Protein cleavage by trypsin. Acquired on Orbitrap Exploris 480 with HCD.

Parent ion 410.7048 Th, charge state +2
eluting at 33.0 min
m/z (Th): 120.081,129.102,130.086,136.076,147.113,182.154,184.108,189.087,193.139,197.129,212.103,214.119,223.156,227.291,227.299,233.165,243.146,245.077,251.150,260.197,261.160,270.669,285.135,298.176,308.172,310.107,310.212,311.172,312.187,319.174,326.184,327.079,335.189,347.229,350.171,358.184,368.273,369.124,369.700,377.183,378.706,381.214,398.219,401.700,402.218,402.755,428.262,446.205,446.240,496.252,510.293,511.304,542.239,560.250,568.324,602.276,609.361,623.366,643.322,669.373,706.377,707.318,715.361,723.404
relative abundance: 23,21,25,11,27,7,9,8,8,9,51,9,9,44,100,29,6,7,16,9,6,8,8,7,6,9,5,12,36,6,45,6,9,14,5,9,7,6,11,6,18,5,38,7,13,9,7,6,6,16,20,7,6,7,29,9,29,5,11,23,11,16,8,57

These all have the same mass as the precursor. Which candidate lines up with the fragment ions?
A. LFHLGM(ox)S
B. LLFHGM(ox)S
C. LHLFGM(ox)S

A, i.e. LFHLGM(ox)S. Compare the matched b and y ions: 9 for A, 6 for B and 7 for C.

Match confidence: very strong
Explained peaks:
F immonium 120.081
y2-CH4SO 189.087
a2 233.165
b2-H2O 243.146
b2 261.160
y3 310.107
b6++ 358.184
p-CH4SO++ 378.706
b3 398.219
p-H2O++ 401.700
y5-CH4SO 496.252
b4 511.304
y5-H2O 542.239
y5 560.250
b5 568.324
y6-CH4SO 643.322
y6 707.318
b6 715.361